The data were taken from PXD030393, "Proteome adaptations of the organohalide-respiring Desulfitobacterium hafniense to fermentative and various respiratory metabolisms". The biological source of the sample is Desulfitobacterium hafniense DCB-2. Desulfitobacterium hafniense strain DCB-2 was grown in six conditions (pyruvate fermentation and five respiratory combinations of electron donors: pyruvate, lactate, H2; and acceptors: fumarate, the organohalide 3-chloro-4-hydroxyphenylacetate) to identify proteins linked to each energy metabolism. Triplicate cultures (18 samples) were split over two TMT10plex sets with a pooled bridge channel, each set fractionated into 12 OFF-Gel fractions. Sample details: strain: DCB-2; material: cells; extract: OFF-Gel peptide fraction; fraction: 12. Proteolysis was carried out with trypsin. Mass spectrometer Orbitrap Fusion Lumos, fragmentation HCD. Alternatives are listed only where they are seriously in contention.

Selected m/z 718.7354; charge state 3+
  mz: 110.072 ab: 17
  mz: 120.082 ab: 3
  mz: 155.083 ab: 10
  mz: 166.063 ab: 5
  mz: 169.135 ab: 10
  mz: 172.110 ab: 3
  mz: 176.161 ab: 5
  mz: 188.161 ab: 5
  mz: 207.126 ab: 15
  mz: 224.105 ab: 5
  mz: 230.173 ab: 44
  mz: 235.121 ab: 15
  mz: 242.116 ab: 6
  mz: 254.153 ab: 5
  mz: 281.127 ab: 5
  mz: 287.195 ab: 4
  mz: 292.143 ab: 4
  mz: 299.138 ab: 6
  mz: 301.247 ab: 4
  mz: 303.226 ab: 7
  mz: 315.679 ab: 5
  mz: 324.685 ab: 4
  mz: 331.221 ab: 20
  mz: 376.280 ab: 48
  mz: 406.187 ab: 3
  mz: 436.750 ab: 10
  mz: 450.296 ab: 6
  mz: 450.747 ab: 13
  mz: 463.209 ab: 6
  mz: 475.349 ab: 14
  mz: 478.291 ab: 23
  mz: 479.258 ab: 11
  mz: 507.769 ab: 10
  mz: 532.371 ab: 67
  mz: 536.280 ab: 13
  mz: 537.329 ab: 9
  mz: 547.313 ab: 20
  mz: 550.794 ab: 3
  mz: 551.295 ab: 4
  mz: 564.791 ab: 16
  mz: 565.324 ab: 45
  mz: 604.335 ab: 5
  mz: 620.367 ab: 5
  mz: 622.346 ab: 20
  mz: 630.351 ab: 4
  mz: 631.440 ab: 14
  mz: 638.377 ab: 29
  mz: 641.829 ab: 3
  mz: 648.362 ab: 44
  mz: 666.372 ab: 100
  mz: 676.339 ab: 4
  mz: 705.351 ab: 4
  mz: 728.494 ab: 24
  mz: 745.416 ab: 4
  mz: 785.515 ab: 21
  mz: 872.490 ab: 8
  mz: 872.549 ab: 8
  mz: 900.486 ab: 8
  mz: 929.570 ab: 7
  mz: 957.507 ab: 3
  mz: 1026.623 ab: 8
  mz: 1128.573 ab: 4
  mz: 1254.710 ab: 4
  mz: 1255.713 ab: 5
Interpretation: (tmt)-TFSTPHGGGGPGSGPVGVK(tmt)
Estimated probability: 99%
Modified residues: a TMT 6/10/11-plex tag on the N-terminus and a TMT 6/10/11-plex tag on K19
Calculated mass: 2153.1635 Da
Matched intensity: 88%
Cleavages seen: 17 of 18
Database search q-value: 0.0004
Taxon: Desulfitobacterium hafniense
Neutral mass: 2153.184 Da
Ions assigned:
* 110.072 = imm. H
* 120.082 = imm. F
* 155.083 = internal-GP
* 207.126 = internal-PH-CO
* 224.105 = internal-PGS-H2O
* 230.173 = whole tag
* 235.121 = internal-PH
* 242.116 = internal-PGS
* 254.153 = internal-GPV
* 292.143 = internal-PHG
* 299.138 = internal-GPGS
* 303.226 = a1
* 331.221 = b1
* 376.280 = y1
* 406.187 = internal-PHGGG
* 450.296 = a2
* 450.747 = b6++
* 463.209 = internal-PHGGGG
* 475.349 = y2
* 478.291 = b2
* 479.258 = b7++
* 507.769 = b8++
* 532.371 = y3
* 536.280 = b9++
* 537.329 = a3
* 547.313 = b3-H2O
* 564.791 = b10++
* 565.324 = b3
* 631.440 = y4
* 638.377 = a4
* 641.829 = b12++
* 648.362 = b4-H2O
* 666.372 = b4
* 676.339 = b13-H2O++
* 728.494 = y5
* 745.416 = b5-H2O
* 785.515 = y6
* 872.490 = a6
* 872.549 = y7
* 900.486 = b6
* 929.570 = y8
* 957.507 = b7
* 1026.623 = y9
* 1128.573 = b10
* 1254.710 = y13
* 1255.713 = y13 13C